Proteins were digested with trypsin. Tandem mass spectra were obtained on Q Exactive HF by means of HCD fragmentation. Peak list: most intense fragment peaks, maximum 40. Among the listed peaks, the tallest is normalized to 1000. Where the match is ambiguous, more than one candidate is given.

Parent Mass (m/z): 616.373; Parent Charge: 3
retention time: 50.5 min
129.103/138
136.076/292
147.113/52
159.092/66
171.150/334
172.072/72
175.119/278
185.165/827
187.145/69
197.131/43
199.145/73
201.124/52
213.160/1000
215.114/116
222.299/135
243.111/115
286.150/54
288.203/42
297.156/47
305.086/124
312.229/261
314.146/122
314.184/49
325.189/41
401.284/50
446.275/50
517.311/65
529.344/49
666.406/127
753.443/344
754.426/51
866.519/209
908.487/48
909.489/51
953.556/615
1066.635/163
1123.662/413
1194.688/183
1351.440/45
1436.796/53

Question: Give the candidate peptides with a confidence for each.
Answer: IVVVGGGAAGLSISHQLLR
Estimated confidence: 90%
Could also be: none in contention

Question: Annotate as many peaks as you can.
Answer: 175.12: y_1, 288.20: y_2, 401.28: y_3, 529.34: y_4, 666.41: y_5, 753.44: y_6, 866.52: y_7, 953.56: y_8, 1066.64: y_9, 1123.66: y_10, 1194.69: y_11, 1436.80: y_15, 213.16: b_2, 312.23: b_3, 325.19: y_5-NH3²⁺, 185.17: a_2, 171.15: internal VV-CO, 172.07: internal GGG, 199.15: internal VV, 201.12: internal LS, 243.11: internal GGGA

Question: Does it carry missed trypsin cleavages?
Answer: No site was missed.

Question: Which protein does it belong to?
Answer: FAD/NAD(P)-binding domain-containing protein (SMACR_07747, A0A8S8ZJ76), residues 52 to 70.

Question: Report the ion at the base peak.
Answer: The peak at m/z 213.160 comes from b_2, that is, the first 2 residues (IV), charge 1+.

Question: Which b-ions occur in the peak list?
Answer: b2 and b3.